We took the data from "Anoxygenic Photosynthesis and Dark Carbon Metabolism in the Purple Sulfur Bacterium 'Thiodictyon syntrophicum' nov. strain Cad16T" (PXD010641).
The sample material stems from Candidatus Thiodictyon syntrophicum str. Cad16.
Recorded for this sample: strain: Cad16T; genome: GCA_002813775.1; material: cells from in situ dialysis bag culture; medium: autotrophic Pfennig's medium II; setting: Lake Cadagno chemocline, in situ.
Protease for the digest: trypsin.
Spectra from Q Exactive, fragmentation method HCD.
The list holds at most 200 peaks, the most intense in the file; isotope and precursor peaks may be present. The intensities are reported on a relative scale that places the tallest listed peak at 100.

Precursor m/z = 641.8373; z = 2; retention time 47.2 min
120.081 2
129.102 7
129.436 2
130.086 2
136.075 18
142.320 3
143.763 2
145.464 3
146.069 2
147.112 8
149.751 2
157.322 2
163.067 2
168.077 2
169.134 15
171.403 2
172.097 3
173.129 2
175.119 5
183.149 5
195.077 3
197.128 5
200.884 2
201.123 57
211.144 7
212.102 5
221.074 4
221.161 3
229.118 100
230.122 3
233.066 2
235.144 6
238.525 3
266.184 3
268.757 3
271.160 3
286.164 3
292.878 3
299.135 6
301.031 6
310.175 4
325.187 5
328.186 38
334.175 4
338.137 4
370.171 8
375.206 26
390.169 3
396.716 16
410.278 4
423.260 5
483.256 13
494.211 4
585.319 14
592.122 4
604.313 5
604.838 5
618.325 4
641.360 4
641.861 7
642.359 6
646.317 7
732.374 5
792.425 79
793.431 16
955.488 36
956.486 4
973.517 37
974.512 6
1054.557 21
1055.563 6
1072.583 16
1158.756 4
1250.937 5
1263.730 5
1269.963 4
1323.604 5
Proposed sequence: VEVYPNSALYK
Match confidence: 99%
Next best: none in contention
Modified residues: none | Error: -0.4 ppm | Explained intensity: 61% | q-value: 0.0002 | From protein: C4-dicarboxylate ABC transporter (THSYN_04050, A0A2K8U3P6) | Neutral mass: 1281.660 Da | Stretches of unproven order: V1-E2, P5-A8
Matched peaks: y1-H2O 129.102; y1-NH3 130.086; Y immonium 136.075; y1 147.112; a2 201.123; int(PN) 212.102; b2 229.118; b2 M+1 230.122; int(PNS) 299.135; y2 310.175; b3 328.186; int(PNSA) 370.171; y7^2+ 396.716; y3 423.260; int(PNSAL) 483.256; int(PNSALY) 646.317; y7 792.425; y7 M+1 793.431; y8 955.488; y8 M+1 956.486; y9 1054.557; y9 M+1 1055.563